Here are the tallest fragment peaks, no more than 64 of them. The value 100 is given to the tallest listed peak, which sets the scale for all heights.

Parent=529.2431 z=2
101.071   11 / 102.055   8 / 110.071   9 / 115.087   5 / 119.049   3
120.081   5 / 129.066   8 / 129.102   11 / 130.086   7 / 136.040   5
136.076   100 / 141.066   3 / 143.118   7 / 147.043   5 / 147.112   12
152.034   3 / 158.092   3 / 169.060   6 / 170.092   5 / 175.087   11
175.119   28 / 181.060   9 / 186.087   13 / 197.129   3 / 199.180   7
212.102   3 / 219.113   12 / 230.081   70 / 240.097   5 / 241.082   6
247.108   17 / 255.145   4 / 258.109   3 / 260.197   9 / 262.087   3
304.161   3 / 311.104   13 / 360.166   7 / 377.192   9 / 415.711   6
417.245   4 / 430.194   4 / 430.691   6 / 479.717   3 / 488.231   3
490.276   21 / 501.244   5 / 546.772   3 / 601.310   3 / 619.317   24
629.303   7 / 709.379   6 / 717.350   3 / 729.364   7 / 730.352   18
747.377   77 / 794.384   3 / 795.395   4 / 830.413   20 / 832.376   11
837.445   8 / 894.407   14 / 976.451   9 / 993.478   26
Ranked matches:
1. YM[Oxidation]QELW[Oxidation]R | 90%
Modified residues: oxidation on M2 and oxidation on W6 | Chemical formula: C47H68N12O14S | Monoisotopic mass: 1056.4699 Da | Precursor error: +1.7 ppm | Matched intensity: 52% | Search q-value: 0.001 | Protein: Ribosomal protein L15 (rpl15, Q6DHS3) | Observed mass: 1056.472 Da | Order taken from the database: none
Fragment matches: 101.071 [immonium Q]; 102.055 [immonium E]; 136.076 [immonium Y]; 158.092 [y1-NH3]; 175.119 [y1]; 240.097 [QE-H2O internal]; 247.108 [b2-CH4SO]; 258.109 [QE internal]; 311.104 [b2]; 360.166 [y2-NH3]; 377.192 [y2]; 490.276 [y3]; 601.310 [y4-H2O]; 619.317 [y4]; 729.364 [y5-H2O]; 730.352 [y5-NH3]; 747.377 [y5]; 830.413 [y6-CH4SO]; 894.407 [y6]

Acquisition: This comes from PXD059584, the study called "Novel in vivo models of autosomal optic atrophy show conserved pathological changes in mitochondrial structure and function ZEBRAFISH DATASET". Source species: Danio rerio. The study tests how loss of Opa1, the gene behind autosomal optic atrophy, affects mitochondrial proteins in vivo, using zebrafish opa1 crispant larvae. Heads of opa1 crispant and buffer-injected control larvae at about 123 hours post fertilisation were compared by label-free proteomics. Experimental condition: material: larval heads. Protease for the digest: trypsin. Mass spectrometer used: Q Exactive. Fragments with a clear isotope pattern were recalculated as singly charged ions.